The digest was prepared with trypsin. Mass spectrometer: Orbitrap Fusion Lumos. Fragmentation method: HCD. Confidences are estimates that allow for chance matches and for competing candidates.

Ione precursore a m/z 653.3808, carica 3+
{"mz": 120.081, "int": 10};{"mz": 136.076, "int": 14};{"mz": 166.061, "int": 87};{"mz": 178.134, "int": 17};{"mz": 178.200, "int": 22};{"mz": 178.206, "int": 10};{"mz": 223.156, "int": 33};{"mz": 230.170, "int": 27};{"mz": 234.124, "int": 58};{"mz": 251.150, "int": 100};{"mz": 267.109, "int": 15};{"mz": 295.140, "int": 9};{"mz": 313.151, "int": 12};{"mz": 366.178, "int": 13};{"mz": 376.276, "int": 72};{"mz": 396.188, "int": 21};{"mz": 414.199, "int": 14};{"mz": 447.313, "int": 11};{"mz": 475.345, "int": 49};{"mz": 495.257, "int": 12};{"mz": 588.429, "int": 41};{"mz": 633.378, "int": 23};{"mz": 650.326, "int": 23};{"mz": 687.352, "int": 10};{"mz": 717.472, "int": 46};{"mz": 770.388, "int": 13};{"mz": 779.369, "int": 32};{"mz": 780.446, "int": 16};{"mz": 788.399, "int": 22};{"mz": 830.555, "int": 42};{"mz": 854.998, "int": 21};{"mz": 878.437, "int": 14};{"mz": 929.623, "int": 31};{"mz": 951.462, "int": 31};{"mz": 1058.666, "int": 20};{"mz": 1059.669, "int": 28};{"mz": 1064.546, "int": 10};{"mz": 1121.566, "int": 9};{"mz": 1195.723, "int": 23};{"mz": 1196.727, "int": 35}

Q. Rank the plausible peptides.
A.
1. IHPSQTVHEVLELVK[TMT6plex], very strong

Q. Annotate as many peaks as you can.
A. a2 at 223.156 | intact tag at 230.170 | b2 at 251.150 | int HE at 267.109 | int PSQ-H2O at 295.140 | int PSQ at 313.151 | int VHE at 366.178 | y1 at 376.276 | int PSQT at 414.199 | y2 at 475.345 | y3 at 588.429 | int PSQTVH at 650.326 | y4 at 717.472 | y5 at 830.555 | y6 at 929.623 | y7 at 1058.666 | y8 at 1195.723